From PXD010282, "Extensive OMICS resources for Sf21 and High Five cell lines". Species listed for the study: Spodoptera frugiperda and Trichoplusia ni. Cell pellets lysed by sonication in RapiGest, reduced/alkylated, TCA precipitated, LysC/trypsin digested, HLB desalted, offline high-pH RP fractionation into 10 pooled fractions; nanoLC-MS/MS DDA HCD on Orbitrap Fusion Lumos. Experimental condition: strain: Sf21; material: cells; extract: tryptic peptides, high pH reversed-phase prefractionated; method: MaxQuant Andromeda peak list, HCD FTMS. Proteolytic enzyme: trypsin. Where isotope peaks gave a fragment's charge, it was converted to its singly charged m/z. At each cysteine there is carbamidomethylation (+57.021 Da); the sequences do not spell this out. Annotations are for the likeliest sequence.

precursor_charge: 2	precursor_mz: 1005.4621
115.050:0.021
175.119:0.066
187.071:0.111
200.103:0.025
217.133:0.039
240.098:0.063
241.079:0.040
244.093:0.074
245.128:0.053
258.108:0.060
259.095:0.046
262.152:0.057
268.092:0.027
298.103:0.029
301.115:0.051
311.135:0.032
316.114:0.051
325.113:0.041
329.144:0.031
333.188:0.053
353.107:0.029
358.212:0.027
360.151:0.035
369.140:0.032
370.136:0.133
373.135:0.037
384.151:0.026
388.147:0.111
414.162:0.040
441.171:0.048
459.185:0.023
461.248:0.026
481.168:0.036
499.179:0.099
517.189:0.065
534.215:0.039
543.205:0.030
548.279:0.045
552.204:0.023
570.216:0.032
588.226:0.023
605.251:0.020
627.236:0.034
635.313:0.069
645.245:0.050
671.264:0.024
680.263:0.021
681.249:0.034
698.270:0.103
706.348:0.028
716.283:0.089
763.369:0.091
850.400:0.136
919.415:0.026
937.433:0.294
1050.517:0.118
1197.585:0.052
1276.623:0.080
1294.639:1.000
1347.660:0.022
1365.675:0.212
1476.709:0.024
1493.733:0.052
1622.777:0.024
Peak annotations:
1294.639: y(13)
937.433: y(10)
1365.675: y(14)
850.400: y(9)
370.136: b(5)-H2O
1050.517: y(11)
388.147: b(5)
187.071: internal-GE
698.270: b(8)-H2O
499.179: b(6)-H2O
763.369: y(8)
716.283: b(8)
1276.623: y(13)-H2O
244.093: internal-GGE
635.313: y(6)
175.119: y(1)
517.189: b(6)
240.098: internal-EQ-H2O
258.108: internal-EQ
262.152: y(2)
333.188: y(3)
245.128: internal-PF
1197.585: y(12)
1493.733: y(15)
301.115: internal-GGGE
316.114: internal-GEE
645.245: b(7)
548.279: y(5)
217.133: internal-PF-CO
373.135: internal-GGEE
360.151: a(5)
627.236: b(7)-H2O
311.135: internal-EQA-H2O
329.144: internal-EQA
298.103: internal-GEE-H2O
706.348: y(7)
358.212: internal-PFL
461.248: y(4)
919.415: y(10)-H2O
200.103: internal-QA
1622.777: y(16)
1476.709: y(15)-NH3
1347.660: y(14)-H2O
115.050: internal-GG
Possible sequences:
1. SGGGEEQAPFLSSGASSQASR (99%)
Modified residues: none
Calculated monoisotopic mass: 2008.9086 Da
Error: +0.5 ppm
Intensity explained: 86%
Cleavages seen: 16 of 20
Protein: Protein tweety homolog (LOC118264131, A0A9R0F688)
Protein positions: 428-448
Organism: Spodoptera frugiperda
Neutral mass: 2008.910 Da